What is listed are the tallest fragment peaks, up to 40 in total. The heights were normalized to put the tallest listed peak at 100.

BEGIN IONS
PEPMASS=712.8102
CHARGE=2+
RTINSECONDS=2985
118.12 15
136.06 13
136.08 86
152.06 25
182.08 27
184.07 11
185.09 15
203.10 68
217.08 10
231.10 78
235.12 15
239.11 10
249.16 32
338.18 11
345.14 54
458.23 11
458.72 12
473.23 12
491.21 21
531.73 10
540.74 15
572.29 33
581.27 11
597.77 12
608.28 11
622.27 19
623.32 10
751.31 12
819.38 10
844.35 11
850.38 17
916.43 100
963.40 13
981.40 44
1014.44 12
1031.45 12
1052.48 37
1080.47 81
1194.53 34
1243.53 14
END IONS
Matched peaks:
182.08	y1
345.14	y2
581.27	y4
819.38	y6
916.43	y7
458.72	y7^2
1031.45	y8
1194.53	y9
597.77	y9^2
231.10	b2
844.35	b7
981.40	b8
491.21	b8^2
1080.47	b9
540.74	b9^2
1243.53	b10
622.27	b10^2
963.40	b8-H2O
531.73	b9-H2O^2
203.10	a2
1052.48	a9
235.12	int(PH)
239.11	int(HT)
338.18	int(THV)
473.23	int(PHTH)
572.29	int(PHTHV)
136.08	Imm-Y
Proposed sequence: TEYDPHTHVYY - almost certain
Theoretical neutral mass: 1423.6044 Da
Backbone bonds with an ion: 8 of 10
Organism: Homo sapiens
Stretches of unproven order: T1-E2, H6-T7

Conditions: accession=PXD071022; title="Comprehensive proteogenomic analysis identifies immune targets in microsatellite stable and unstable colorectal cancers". Material from Homo sapiens was analysed. The sample: material: primary tumor tissue (sigmoid colon); clinical group: colon adenocarcinoma; extract: HLA class I peptides (W6/32 immunoprecipitation). Data were acquired on peptides that had not been treated with a protease. Mass spectrometer used: Orbitrap Ascend.